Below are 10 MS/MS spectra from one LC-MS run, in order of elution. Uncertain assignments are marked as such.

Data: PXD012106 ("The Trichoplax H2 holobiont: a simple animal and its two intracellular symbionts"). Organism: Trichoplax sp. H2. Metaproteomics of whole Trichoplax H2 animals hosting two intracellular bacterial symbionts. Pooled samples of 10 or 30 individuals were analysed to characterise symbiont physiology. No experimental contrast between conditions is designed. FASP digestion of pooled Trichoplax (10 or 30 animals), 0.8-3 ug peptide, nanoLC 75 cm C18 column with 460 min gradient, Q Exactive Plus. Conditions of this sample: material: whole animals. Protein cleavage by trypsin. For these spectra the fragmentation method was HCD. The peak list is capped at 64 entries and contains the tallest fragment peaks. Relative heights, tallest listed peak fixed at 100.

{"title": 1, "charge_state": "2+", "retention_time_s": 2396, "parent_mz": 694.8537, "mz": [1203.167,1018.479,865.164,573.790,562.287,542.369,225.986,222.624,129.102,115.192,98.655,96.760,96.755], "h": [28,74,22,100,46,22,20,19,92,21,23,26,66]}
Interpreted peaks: no ion series assigned
Putative peptide: no confident match
Measured neutral mass: 1387.693 Da

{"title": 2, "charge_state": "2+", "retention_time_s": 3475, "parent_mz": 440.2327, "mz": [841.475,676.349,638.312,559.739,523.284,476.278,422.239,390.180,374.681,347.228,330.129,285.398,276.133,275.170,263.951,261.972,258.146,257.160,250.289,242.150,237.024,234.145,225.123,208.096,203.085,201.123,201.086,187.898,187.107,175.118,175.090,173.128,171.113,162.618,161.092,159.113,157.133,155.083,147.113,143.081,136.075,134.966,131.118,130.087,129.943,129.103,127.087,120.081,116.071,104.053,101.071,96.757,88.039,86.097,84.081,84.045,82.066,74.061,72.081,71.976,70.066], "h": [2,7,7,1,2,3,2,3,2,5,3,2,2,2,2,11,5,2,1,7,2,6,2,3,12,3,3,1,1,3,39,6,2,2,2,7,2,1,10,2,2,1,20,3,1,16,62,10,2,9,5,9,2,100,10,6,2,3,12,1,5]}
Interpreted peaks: 74.061 (Imm-T), 84.045 (Imm-Q-NH3), 84.081 (Imm-K-NH3), 86.097 (Imm-L/I), 88.039 (Imm-D), 101.071 (Imm-Q), 120.081 (Imm-F), 129.103 (y1-H2O), 130.087 (y1-NH3), 147.113 (y1), 225.123 (b2-NH3), 242.150 (b2), 257.160 (y2-H2O), 258.146 (y2-NH3), 275.170 (y2), 374.681 (y6-H2O^2), 422.239 (y3), 523.284 (y4), 638.312 (y5)
Putative peptide: LQDTFQK 99%
Precursor error: +1.2 ppm; Source protein: Choline/carnitine acyltransferase domain-containing protein (TRIADDRAFT_31807, B3S9R5); Position in protein: 21-27; Measured neutral mass: 878.451 Da

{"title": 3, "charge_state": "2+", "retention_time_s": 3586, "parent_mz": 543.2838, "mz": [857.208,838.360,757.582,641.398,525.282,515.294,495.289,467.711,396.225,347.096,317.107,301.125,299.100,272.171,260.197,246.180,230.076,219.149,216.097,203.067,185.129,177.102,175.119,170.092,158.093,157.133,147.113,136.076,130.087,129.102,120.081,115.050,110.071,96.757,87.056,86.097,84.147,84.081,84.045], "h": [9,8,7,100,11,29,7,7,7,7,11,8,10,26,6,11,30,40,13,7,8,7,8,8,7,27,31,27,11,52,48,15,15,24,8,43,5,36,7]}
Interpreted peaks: 84.045 (Imm-Q-NH3), 84.081 (Imm-K-NH3), 86.097 (Imm-L/I), 87.056 (a2), 115.050 (b2), 129.102 (y1-H2O), 130.087 (y1-NH3), 147.113 (y1), 230.076 (b3), 246.180 (y2), 299.100 (b4-H2O), 317.107 (b4), 396.225 (internal PNAL), 495.289 (internal PNALV), 641.398 (y6)
Putative peptide: GGDSQPNALVK 99%
Precursor error: +1.6 ppm; Source protein: Phosphodiesterase (TRIADDRAFT_22319, B3RSH4); Position in protein: 355-365; Measured neutral mass: 1084.553 Da

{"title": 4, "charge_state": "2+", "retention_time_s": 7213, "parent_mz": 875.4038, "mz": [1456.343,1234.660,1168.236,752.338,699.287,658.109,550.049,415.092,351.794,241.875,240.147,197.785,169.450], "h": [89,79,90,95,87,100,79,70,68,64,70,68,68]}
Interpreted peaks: 752.338 (y6)
Putative peptide: IPTNIETDNYGNNER 60%
Measured neutral mass: 1748.793 Da

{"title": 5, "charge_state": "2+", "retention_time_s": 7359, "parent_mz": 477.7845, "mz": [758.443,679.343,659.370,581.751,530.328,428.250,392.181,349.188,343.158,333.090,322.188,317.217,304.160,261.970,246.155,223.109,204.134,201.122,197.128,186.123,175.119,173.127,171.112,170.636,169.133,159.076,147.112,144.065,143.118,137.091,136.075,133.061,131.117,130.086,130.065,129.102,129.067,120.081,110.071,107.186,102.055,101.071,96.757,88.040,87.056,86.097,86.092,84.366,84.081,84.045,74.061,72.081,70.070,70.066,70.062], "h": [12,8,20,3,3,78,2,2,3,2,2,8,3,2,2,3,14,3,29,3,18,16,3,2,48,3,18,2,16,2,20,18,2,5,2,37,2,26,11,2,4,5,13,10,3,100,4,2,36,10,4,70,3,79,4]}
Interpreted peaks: 70.066 (Imm-P), 72.081 (Imm-V), 84.045 (Imm-E-H2O), 84.081 (Imm-K-NH3), 86.097 (Imm-L/I), 87.056 (Imm-N), 102.055 (Imm-E), 129.102 (y1-H2O), 130.086 (y1-NH3), 143.118 (internal LG-CO), 147.112 (y1), 169.133 (a2), 171.112 (internal LG), 186.123 (y2-H2O), 197.128 (b2), 204.134 (y2), 317.217 (y3), 343.158 (internal VEN), 428.250 (y8^2), 530.328 (y5), 659.370 (y6), 758.443 (y7)
Putative peptide: VPVENVLGK 98%
Precursor error: -0.1 ppm; Measured neutral mass: 953.554 Da

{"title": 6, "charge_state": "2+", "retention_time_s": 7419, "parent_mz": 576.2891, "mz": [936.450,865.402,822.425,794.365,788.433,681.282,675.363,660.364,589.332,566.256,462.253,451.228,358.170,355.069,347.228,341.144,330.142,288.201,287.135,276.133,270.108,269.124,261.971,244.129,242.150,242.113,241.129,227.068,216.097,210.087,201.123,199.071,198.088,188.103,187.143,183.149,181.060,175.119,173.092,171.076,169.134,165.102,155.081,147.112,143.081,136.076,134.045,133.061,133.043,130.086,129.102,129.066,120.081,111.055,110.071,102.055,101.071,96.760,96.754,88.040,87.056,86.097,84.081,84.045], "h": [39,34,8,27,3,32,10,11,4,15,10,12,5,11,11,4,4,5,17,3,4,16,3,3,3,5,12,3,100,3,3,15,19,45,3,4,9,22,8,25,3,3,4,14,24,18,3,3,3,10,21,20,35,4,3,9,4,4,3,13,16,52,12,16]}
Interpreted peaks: 84.081 (Imm-K-NH3), 86.097 (Imm-L/I), 87.056 (Imm-N), 88.040 (Imm-D), 120.081 (Imm-F), 129.102 (y1-H2O), 130.086 (y1-NH3), 147.112 (y1), 188.103 (a2), 198.088 (b2-H2O), 199.071 (b2-NH3), 216.097 (b2), 330.142 (b3), 347.228 (y3), 462.253 (y4), 675.363 (y6), 822.425 (y7)
Putative peptide: TNNFNVDSLK 99%
Precursor error: +1.6 ppm; Source protein: Glycogen [starch] synthase (TRIADDRAFT_20144, B3RJN2); Position in protein: 360-369; Measured neutral mass: 1150.564 Da

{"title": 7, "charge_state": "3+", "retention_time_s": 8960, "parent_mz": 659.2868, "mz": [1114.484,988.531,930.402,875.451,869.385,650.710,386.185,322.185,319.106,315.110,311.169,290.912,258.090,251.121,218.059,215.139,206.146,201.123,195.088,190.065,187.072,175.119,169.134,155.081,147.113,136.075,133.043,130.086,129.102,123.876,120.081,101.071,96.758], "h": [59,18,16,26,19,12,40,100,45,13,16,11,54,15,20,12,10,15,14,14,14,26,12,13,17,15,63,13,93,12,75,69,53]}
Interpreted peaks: 120.081 (Imm-F), 133.043 (a1), 155.081 (internal GP), 175.119 (y1), 190.065 (a2), 218.059 (b2), 258.090 (internal PC(+57.02)), 315.110 (internal GPC(+57.02)), 319.106 (b3), 322.185 (y2), 386.185 (internal PC(+57.02)K), 930.402 (y7), 1114.484 (y9)
Putative peptide: C(+57.02)GTTGPC(+57.02)KPSSVFC(+57.02)DFR 90%
Precursor error: -0.0 ppm; Source protein: MAM domain-containing protein (TRIADDRAFT_64188, B3S5U0); Position in protein: 1857-1873; Measured neutral mass: 1974.839 Da

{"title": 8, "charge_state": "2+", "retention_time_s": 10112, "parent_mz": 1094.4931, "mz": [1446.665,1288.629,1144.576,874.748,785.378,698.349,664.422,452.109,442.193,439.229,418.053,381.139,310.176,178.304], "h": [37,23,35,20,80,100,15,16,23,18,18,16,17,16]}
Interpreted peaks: 310.176 (y2), 381.139 (b4-NH3), 442.193 (internal PSQE), 698.349 (y5), 785.378 (y6), 1144.576 (y9), 1288.629 (y11), 1446.665 (y13)
Putative peptide: DANPSQEGTGSPYVSPYQYK 90%
Precursor error: -1.8 ppm; Source protein: Aminopeptidase (TRIADDRAFT_63982, B3S0G5); Position in protein: 586-605; Measured neutral mass: 2186.972 Da

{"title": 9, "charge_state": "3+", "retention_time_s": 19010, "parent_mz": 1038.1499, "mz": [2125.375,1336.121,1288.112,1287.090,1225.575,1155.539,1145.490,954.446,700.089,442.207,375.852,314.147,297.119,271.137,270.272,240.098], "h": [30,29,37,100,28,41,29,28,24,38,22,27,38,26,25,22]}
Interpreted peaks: 271.137 (internal AQA), 297.119 (b3-NH3), 314.147 (b3), 442.207 (b4), 954.446 (y7), 1225.575 (y10), 1336.121 (y25^2)
Putative peptide: ANQQVTSASSDEAKAEAQAAAEC(+57.02)YEEIIK 60%
Measured neutral mass: 3111.428 Da

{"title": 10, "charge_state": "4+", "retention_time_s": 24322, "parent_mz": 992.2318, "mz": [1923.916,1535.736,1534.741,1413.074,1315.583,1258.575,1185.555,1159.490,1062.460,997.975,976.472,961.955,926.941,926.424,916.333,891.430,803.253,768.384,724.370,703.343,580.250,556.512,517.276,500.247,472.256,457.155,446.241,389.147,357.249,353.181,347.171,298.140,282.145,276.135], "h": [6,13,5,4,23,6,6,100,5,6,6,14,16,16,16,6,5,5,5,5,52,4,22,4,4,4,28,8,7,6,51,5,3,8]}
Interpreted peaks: 276.135 (internal FQ), 298.140 (internal PAE), 347.171 (b3), 357.249 (y3), 389.147 (internal MDAA), 446.241 (b4), 457.155 (internal PDED), 500.247 (b5-NH3), 517.276 (b5), 580.250 (y10^2), 703.343 (y6), 1159.490 (y10), 1315.583 (y12)
Putative peptide: AFQVAPAELEALLMTHDNVMDAAVIGVPDEDC(+57.02)GELPK 90%
Precursor error: +2.1 ppm; Source protein: Luciferin 4-monooxygenase (TRIADDRAFT_56240, B3RXK3); Position in protein: 423-459; Measured neutral mass: 3964.898 Da